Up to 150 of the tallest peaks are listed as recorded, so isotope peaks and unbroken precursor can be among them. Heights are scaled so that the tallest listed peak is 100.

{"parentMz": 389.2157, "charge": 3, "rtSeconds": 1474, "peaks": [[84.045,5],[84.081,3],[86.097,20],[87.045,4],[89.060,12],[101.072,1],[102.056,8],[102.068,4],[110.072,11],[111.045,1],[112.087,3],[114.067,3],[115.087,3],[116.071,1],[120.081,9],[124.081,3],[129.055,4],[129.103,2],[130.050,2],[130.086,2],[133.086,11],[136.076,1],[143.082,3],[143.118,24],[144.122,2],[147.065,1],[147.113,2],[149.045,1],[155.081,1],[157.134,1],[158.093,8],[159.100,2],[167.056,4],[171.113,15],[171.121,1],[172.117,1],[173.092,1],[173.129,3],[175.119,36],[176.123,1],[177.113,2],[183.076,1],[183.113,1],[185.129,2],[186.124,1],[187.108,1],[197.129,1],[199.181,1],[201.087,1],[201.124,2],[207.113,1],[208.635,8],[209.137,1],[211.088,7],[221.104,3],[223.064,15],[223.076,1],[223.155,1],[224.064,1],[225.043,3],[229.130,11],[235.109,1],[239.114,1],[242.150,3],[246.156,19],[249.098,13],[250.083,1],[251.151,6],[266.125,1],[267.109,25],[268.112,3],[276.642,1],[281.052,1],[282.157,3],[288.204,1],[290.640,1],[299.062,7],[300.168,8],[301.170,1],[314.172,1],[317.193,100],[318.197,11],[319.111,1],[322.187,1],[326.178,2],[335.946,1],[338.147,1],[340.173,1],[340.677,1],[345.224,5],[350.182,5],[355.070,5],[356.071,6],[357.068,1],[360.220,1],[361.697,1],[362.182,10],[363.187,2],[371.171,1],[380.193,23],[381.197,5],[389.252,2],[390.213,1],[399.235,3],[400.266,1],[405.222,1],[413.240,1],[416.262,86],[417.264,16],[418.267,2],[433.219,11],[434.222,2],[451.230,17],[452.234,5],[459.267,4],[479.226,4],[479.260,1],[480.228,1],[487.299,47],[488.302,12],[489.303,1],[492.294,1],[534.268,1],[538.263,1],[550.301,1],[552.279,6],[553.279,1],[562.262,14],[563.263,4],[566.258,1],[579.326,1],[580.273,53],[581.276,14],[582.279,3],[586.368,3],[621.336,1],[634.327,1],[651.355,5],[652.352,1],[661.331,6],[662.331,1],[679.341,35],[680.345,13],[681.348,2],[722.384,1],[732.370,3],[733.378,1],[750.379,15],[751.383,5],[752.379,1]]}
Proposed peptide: EHLAEVAVAAR
ID confidence: very strong, 99%
Mods: none; Theoretical neutral mass: 1164.6251 Da; Precursor error: +0.1 ppm; Bonds covered: 9 of 10; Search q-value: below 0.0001; Protein: Acetyl-CoA synthetase (H16_B0591, Q0K3N6); Species: Cupriavidus necator; Precursor neutral mass: 1164.625 Da; Residues whose order the peaks leave open: E1-H2
Peaks accounted for:
- y1, 175.119
- y2, 246.156
- y3, 317.193
- y3^2, 159.100
- y4, 416.262
- y4^2, 208.635
- y5, 487.299
- y6, 586.368
- b2, 267.109
- b3, 380.193
- b4, 451.230
- b5, 580.273
- b5^2, 290.640
- b6, 679.341
- b6^2, 340.173
- b7, 750.379
- y1-NH3, 158.093
- y2-NH3, 229.130
- y3-NH3, 300.168
- y4-NH3, 399.235
- b2-H2O, 249.098
- b3-H2O, 362.182
- b4-H2O, 433.219
- b5-H2O, 562.262
- b6-H2O, 661.331
- b7-H2O, 732.370
- a1, 102.056
- a2, 239.114
- a5, 552.279
- a7, 722.384
- internal AA-CO, 115.087
- internal AA, 143.082
- internal VA-CO, 143.118
- internal LA-CO, 157.134
- internal VA, 171.113
- internal AE-CO, 173.092
- internal AE-H2O, 183.076
- internal LA, 185.129
- internal AE, 201.087
- internal HL-CO, 223.155
- internal AVA, 242.150
- internal HL, 251.151
- internal LAE, 314.172
- internal HLA, 322.187
- internal LAEV, 413.240
- imm. E-H2O, 84.045
- imm. L/I, 86.097
- imm. H, 110.072
- imm. R-NH3, 112.087
- internal VA-CO 13C, 144.122
- internal VA 13C, 172.117
- y1 13C, 176.123
- y4^2 13C, 209.137
- b2 13C, 268.112
- y3-NH3 13C, 301.170
- y3 13C, 318.197
- b3-H2O 13C, 363.187
- b3 13C, 381.197
- y4 13C, 417.264
- y4 13C2, 418.267
- b4-H2O 13C, 434.222
- b4 13C, 452.234
- y5 13C, 488.302
- y5 13C2, 489.303
- a5 13C, 553.279
- b5-H2O 13C, 563.263
- b5 13C, 581.276
- b5 13C2, 582.279
- b6-H2O 13C, 662.331
- b6 13C, 680.345
- b6 13C2, 681.348
- b7-H2O 13C, 733.378
- b7 13C, 751.383
- b7 13C2, 752.379

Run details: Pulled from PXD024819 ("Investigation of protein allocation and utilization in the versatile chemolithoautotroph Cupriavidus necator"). The origin of the sample is Cupriavidus necator H16. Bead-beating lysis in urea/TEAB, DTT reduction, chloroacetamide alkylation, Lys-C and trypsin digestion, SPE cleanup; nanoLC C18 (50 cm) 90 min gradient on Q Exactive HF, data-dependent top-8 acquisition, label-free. Experimental condition: strain: H16 (DSM 428); genome: GCA_000009285.2; material: whole cells; setting: chemostat steady state; medium: minimal medium, ammonium limitation (fructose carbon source); dilution rate: 0.25 per hour. Proteins were digested with trypsin. Acquired on Q Exactive HF with HCD.